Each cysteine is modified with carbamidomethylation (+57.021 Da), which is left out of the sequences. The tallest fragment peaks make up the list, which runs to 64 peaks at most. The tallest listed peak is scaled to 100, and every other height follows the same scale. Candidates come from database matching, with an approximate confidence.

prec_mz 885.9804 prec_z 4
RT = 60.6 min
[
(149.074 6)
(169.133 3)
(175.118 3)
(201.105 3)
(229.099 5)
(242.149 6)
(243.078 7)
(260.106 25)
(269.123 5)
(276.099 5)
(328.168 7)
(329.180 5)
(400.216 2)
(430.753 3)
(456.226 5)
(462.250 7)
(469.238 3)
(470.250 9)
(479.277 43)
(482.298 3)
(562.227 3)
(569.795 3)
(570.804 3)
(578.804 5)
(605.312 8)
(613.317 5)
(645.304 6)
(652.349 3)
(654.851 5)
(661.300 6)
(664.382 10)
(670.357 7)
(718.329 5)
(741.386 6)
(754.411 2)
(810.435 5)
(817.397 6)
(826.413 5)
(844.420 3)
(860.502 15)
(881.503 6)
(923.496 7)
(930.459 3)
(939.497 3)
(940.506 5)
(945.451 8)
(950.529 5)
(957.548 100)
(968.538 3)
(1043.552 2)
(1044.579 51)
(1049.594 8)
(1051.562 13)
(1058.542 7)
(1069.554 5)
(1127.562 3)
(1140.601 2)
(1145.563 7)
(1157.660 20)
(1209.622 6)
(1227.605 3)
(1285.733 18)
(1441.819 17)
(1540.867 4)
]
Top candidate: MQPVTIASLQASVLPM[Oxidation]VSMVGVQLSPPVTFQLR
Probability correct: 0.60
Also possible: MQPVTIASLQASVLPMVSM[Oxidation]VGVQLSPPVTFQLR (prob. 0.40)
Protein match: Nucleoplasmin-2 (NPM2, Q86SE8); Neutral mass: 3539.892 Da
Peak annotations (best match):
[
(149.074 6) [none]
(169.133 3) [none]
(175.118 3) [y_1]
(201.105 3) [none]
(229.099 5) [none]
(242.149 6) [int LQ]
(243.078 7) [b_2-NH3]
(260.106 25) [b_2]
(269.123 5) [none]
(276.099 5) [none]
(328.168 7) [none]
(329.180 5) [int SLQ]
(400.216 2) [int ASLQ]
(430.753 3) [y_7^2]
(456.226 5) [b_4]
(462.250 7) [none]
(469.238 3) [none]
(470.250 9) [none]
(479.277 43) [y_8^2]
(482.298 3) [int PVTIA]
(562.227 3) [none]
(569.795 3) [none]
(570.804 3) [none]
(578.804 5) [none]
(605.312 8) [none]
(613.317 5) [none]
(645.304 6) [none]
(652.349 3) [b_6-H2O]
(654.851 5) [none]
(661.300 6) [int PM[Oxidation]VSMV]
(664.382 10) [y_5]
(670.357 7) [b_6]
(718.329 5) [none]
(741.386 6) [b_7]
(754.411 2) [none]
(810.435 5) [none]
(817.397 6) [none]
(826.413 5) [none]
(844.420 3) [none]
(860.502 15) [y_7]
(881.503 6) [none]
(923.496 7) [b_9-H2O]
(930.459 3) [none]
(939.497 3) [none]
(940.506 5) [none]
(945.451 8) [none]
(950.529 5) [none]
(957.548 100) [y_8]
(968.538 3) [none]
(1043.552 2) [none]
(1044.579 51) [y_9]
(1049.594 8) [none]
(1051.562 13) [y_19^2]
(1058.542 7) [none]
(1069.554 5) [b_10]
(1127.562 3) [none]
(1140.601 2) [b_11]
(1145.563 7) [none]
(1157.660 20) [y_10]
(1209.622 6) [b_12-H2O]
(1227.605 3) [none]
(1285.733 18) [y_11]
(1441.819 17) [y_13]
(1540.867 4) [y_14]
]

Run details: The sample was taken from Homo sapiens. Enzymatic digestion was performed using trypsin. Fragmentation: HCD.